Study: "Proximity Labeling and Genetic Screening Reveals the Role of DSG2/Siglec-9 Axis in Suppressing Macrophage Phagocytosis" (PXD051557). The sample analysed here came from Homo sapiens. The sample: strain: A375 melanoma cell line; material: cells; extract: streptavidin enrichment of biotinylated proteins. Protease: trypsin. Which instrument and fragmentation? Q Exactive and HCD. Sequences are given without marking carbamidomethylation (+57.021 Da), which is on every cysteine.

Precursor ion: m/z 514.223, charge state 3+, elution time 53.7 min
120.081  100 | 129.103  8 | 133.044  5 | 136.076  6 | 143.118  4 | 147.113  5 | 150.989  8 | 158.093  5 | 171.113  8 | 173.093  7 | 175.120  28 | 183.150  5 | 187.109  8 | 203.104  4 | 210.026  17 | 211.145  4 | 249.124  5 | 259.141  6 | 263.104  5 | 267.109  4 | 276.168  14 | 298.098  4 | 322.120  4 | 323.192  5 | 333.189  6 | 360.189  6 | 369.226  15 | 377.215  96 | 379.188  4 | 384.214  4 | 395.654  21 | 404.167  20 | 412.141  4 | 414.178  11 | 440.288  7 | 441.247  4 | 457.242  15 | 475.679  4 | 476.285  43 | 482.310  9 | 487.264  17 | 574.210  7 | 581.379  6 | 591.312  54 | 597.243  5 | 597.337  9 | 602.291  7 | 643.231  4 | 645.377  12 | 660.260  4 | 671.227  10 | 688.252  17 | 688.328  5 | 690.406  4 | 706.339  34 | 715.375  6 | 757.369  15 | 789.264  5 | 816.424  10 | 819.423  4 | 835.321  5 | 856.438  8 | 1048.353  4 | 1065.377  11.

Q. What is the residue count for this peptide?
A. 12 residues in total.

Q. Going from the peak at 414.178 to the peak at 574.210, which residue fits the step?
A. Between the peaks lies a gap of 160.032, matching cysteine (C) with carbamidomethylation, for which the residue mass is 160.031.

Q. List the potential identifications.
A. FEHCNFN(+0.98)DVTTR, 99%

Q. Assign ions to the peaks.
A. y1 at 175.120; y2 at 276.168; y3 at 377.215; y4 at 476.285; y5 at 591.312; y6 at 706.339; b3 at 414.178; b4 at 574.210; b5 at 688.252; b6 at 835.321; b7++ at 475.679; b8 at 1065.377; y1-NH3 at 158.093; y2-NH3 at 259.141; y3-NH3 at 360.189; y6-H2O at 688.328; b5-NH3 at 671.227; b8-NH3 at 1048.353; a2 at 249.124; a5 at 660.260; int TT at 203.104; int FN(+0.98) at 263.104; int EH at 267.109; int HC at 298.098; int HCN at 412.141; Imm-F at 120.081; Imm-C(cam) at 133.044